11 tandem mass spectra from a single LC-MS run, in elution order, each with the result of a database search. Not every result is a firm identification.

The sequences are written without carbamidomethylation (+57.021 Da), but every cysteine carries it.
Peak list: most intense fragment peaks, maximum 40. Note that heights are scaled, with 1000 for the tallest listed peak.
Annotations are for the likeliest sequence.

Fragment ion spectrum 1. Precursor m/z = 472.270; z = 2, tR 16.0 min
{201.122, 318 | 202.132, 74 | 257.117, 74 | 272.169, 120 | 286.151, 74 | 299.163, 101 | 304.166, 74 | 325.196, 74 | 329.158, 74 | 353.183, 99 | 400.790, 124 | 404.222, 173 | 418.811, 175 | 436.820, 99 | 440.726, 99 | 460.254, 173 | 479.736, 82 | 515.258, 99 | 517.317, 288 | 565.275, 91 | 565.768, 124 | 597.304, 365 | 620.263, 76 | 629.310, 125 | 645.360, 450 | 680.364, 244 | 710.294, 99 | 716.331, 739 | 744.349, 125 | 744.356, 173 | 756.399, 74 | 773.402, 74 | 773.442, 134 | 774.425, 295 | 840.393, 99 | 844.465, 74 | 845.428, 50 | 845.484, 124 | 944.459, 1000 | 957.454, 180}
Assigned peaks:
y3 +QTR: 404.222
y4 +I: 517.317
y5 +Q: 645.360
y6 +Q: 773.442
y7 +A: 844.465
y6-NH3: 756.399
Candidates: {"VAQQIQTR": 0.90}
Mods: none
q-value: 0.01
Order not shown by the fragments: Q6-R8

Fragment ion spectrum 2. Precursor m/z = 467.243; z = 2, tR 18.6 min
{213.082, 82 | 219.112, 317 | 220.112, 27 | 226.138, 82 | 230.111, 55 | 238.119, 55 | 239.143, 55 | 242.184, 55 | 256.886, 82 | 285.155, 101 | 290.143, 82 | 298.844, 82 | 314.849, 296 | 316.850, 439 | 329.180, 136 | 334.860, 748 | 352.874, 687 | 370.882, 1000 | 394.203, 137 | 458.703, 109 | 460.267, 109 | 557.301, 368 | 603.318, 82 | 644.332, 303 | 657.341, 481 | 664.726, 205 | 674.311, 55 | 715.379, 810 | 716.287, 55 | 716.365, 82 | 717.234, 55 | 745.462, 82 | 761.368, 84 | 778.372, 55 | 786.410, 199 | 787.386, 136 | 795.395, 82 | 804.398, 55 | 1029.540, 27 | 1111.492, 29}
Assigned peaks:
y5: 557.301
y6 +S: 644.332
y7 +A: 715.379
y8 +A: 786.410
b2 +FA: 219.112
b8: 787.386
y3-NH3: 329.180
int AAS: 230.111
Candidates: {"FAASPNQAK": 0.95}
Mods: none
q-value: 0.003
Order not shown by the fragments: P5-A8

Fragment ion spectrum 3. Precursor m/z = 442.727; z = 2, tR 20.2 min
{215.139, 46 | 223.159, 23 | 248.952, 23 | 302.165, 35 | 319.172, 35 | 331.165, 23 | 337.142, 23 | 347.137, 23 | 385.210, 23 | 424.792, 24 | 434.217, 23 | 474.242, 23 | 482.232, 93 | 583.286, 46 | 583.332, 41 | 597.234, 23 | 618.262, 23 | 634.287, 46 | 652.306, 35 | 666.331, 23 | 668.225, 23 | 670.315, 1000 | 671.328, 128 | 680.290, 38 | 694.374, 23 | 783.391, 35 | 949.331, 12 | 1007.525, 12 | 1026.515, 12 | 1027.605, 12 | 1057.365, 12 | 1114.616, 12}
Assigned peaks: -
Candidates: no reliable match

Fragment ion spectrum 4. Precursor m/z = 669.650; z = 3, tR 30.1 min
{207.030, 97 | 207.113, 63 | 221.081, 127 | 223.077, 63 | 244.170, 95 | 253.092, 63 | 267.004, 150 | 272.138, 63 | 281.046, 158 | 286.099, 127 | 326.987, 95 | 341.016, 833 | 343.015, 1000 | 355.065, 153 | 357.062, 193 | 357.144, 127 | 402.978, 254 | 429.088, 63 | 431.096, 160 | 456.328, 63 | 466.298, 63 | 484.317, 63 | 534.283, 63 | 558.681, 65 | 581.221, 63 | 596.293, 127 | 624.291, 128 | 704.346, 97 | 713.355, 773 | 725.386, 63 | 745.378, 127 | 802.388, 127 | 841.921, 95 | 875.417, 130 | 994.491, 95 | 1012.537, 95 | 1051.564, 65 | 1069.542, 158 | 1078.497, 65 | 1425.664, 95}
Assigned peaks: -
Candidates: not identified

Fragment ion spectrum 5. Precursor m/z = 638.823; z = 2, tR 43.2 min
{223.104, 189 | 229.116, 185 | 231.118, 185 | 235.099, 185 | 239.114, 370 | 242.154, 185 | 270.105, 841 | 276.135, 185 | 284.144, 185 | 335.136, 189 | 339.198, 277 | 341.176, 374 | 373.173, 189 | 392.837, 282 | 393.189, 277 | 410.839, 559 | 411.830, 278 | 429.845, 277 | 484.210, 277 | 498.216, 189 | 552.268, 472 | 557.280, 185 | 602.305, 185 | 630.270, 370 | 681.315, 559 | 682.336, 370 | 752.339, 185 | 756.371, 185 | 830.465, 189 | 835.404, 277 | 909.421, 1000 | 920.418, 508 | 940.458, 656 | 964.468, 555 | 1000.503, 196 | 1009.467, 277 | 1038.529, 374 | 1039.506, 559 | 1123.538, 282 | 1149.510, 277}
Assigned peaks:
y7: 835.404
y8 +E: 964.468
b3 +AIG: 242.154
Candidates: {"AIGAEPFELDSK": 0.50}

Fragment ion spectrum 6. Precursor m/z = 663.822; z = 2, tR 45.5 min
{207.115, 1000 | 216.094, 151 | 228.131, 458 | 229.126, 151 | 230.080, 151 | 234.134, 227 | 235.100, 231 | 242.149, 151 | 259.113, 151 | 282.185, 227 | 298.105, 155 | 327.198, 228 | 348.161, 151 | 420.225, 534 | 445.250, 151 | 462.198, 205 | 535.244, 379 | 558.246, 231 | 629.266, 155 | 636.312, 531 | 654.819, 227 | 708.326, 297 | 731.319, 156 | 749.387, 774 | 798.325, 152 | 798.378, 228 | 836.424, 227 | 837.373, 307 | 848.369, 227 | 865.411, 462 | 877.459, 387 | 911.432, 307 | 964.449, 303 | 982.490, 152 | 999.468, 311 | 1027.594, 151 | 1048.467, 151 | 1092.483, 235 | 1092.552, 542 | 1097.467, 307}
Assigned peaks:
y3 +WSK: 420.225
y4 +D: 535.244
y5 +T: 636.312
y6 +L: 749.387
y7 +Q: 877.459
y9 +SQ: 1092.552
a2: 207.115
precursor-H2O++: 654.819
Candidates: {"AYSQQLTDWSK": 0.80}

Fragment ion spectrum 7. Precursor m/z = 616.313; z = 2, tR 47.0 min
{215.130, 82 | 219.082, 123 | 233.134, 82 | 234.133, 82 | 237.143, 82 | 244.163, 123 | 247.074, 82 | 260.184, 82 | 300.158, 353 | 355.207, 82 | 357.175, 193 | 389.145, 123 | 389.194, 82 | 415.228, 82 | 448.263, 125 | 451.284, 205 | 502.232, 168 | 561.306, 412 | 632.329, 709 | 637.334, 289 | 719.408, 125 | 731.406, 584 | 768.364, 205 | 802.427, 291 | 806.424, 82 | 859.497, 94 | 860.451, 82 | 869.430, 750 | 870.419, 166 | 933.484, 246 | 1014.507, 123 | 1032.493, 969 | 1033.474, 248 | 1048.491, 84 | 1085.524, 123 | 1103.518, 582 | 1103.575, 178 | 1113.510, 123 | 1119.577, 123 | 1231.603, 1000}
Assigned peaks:
y5: 637.334
y6 +M: 768.364
y7 +T: 869.430
y8 +Y: 1032.493
y9 +A: 1103.518
y9-H2O: 1085.524
Candidates: {"KAYTMADYLR": 0.85}
Mods: none
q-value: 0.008
Order not shown by the fragments: A6-R10

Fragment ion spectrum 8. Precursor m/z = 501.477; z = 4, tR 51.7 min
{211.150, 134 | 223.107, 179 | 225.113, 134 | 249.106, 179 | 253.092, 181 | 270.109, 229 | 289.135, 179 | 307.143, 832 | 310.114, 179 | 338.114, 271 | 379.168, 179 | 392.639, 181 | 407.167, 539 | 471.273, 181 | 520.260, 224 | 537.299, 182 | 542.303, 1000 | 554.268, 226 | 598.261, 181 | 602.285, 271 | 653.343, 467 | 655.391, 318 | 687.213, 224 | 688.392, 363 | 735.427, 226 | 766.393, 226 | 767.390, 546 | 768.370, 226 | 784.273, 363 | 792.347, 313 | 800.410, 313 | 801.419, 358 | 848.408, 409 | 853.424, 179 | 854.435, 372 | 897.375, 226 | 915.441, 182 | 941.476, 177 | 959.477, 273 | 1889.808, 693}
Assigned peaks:
y2 +CK: 307.143
y8: 959.477
y15+++: 598.261
y16 +P: 1889.808
b5: 520.260
b8 +MMD: 897.375
y2-H2O: 289.135
y8-H2O: 941.476
y10-H2O++: 602.285
int PDG: 270.109
int DGH: 310.114
int PDGH: 407.167
int PNRLGD: 653.343
Candidates: {"LPDGHMMDFPNRLGDCK": 0.90}
Mods: only the fixed ones
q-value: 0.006
Order not shown by the fragments: D3-H5, M6-D8, P10-D15, C16-K17

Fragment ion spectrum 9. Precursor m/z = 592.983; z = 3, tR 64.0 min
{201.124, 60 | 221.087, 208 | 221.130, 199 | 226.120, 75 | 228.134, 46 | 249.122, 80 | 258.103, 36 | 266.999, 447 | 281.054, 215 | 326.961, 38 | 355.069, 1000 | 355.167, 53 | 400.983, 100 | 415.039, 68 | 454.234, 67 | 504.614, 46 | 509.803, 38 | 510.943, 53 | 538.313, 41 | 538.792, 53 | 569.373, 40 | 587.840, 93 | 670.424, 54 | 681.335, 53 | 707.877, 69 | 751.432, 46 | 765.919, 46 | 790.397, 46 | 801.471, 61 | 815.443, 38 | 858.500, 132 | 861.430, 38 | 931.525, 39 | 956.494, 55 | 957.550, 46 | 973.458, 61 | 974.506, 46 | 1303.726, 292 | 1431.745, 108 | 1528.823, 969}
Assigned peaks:
y9++: 509.803
y10++ +G: 538.313
y11++ +V: 587.840
y12 +E: 1303.726
y14 +PQ: 1528.823
y15++ +T: 815.443
b2 +FT: 249.122
y13-NH3++: 707.877
a2: 221.130
int PQEV: 454.234
Candidates: {"FTPQEVGMATVTALRR": 0.85}
Mods: none
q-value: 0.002
Order not shown by the fragments: P3-Q4, M8-R16

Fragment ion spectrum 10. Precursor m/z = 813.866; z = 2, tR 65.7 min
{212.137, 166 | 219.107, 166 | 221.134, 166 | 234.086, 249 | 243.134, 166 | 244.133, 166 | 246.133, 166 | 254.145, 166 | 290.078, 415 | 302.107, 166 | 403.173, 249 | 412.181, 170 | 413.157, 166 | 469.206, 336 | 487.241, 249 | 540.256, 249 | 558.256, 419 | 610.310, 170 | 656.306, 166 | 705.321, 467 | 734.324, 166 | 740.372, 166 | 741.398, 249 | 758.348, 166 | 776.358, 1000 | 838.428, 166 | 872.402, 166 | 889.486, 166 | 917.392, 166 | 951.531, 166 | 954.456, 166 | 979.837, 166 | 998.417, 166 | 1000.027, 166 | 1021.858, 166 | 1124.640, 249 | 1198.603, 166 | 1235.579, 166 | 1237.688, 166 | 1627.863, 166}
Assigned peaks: -
Candidates: not identified

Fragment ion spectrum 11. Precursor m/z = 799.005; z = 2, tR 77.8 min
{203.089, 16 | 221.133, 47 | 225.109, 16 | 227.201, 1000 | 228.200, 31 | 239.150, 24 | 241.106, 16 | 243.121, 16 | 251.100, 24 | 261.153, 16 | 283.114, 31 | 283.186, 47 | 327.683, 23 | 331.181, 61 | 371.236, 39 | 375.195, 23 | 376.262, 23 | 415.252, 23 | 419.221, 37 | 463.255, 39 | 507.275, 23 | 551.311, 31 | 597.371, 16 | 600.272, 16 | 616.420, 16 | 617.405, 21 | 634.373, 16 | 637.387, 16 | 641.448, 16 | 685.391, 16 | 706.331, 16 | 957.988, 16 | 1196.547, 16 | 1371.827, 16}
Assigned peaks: -
Candidates: no peptide assigned

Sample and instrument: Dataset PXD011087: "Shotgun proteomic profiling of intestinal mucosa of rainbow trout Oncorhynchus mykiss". Derived from Oncorhynchus mykiss. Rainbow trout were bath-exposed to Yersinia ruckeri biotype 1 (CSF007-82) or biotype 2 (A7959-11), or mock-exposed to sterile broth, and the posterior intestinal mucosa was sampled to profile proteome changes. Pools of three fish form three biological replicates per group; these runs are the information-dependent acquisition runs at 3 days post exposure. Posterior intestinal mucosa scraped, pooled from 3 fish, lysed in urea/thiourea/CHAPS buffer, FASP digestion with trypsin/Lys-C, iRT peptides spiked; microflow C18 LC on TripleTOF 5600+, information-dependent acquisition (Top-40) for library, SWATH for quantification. The sample: material: posterior intestinal mucosa; treatment: mock exposure (sterile tryptic soya broth); time: 3 days post exposure; extract: FASP tryptic digest. Peptides were produced with trypsin as the protease. Recorded on TripleTOF 5600.